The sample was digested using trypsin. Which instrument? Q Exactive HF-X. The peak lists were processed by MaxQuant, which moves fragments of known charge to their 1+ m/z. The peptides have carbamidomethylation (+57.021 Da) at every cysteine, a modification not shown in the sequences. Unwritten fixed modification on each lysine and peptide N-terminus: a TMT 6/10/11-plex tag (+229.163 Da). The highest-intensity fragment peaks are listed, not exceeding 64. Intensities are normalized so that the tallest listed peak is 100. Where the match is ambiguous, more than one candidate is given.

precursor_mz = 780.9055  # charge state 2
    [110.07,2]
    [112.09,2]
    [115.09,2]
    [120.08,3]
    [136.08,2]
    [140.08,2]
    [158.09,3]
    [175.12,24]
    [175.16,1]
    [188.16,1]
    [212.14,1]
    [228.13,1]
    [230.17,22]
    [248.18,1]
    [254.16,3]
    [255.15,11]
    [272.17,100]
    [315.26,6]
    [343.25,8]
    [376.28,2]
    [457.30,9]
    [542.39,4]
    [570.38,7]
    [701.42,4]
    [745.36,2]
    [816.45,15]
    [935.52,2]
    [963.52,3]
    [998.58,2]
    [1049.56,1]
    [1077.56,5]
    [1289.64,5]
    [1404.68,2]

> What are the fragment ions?
y1 +R 175.12, y2 +P 272.17, y6 745.36, b1 +I 343.25, b2 +N 457.30, b3 +L 570.38, b4 +M 701.42, b5 +D 816.45, b6 +F 963.52, b7 +N 1077.56, b9 +PD 1289.64, y1-NH3 158.09, y2-H2O 254.16, y2-NH3 255.15, a1 315.26, a3 542.39, a6 935.52, a7 1049.56, internal NL 228.13, R-NH3 immonium 112.09, F immonium 120.08, intact tag 230.17

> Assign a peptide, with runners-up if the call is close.
INLMDFNPDPR
Certainty: near certain, 99%

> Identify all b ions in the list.
b1, b2, b3, b4, b5, b6, b7 and b9.

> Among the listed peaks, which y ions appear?
y1, y2 and y6.

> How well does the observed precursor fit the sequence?
Error -0.3 ppm vs. calculated m/z 780.9057.